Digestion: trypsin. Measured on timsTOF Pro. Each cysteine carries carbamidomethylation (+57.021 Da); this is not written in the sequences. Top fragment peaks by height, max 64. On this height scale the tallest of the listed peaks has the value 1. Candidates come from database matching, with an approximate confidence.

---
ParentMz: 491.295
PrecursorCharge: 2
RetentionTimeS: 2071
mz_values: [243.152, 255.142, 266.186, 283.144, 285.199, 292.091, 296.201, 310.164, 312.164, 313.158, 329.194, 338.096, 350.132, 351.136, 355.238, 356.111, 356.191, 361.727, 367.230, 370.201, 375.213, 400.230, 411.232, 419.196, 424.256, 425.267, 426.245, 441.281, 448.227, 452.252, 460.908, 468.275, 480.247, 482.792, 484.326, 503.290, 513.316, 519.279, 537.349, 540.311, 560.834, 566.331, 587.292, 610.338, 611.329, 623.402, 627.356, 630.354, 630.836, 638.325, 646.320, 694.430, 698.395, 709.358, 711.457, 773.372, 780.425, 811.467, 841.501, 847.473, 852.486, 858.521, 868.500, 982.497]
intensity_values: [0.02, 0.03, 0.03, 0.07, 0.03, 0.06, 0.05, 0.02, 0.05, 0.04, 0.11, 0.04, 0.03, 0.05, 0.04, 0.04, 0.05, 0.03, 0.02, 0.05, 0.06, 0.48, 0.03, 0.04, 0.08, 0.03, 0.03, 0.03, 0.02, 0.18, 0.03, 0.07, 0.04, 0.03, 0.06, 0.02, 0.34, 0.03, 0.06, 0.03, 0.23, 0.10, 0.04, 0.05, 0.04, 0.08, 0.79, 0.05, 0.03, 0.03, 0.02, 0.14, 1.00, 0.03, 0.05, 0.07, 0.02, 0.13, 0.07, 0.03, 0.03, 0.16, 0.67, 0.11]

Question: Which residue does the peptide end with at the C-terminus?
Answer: Residue: arginine (R).

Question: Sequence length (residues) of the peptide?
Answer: 10 residues long.

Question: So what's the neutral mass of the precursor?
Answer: With 1.00728 as the proton mass, (m/z − 1.00728) × 2 = 980.575 Da.

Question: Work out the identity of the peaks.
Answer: 329.194 y3 +GPR; 400.230 y4 +A; 513.316 y5 +L; 627.356 y6 +N; 698.395 y7 +A; 868.500 y9 +GL; 355.238 b4; 255.142 y2-17; 312.164 y3-17; 610.338 y6-17; 426.245 y9-17(2+); 266.186 b3-18; 452.252 b5-17; 356.191 int(GLAN)

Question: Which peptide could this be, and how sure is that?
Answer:
  LGLANLAGPR [0.99]

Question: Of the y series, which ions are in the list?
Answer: y3, y4, y5, y6, y7 and y9.

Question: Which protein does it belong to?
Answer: Oxidoreductase (CCNA_01834, A0A0H3C977), residues 462 to 471.

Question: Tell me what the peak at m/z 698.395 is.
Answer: The signal at m/z 698.395 corresponds to y7, namely the last 7 residues (ANLAGPR), charge 1+.

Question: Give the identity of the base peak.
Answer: m/z: 698.395 | Ion: y7 | Description: the last 7 residues (ANLAGPR), charge 1+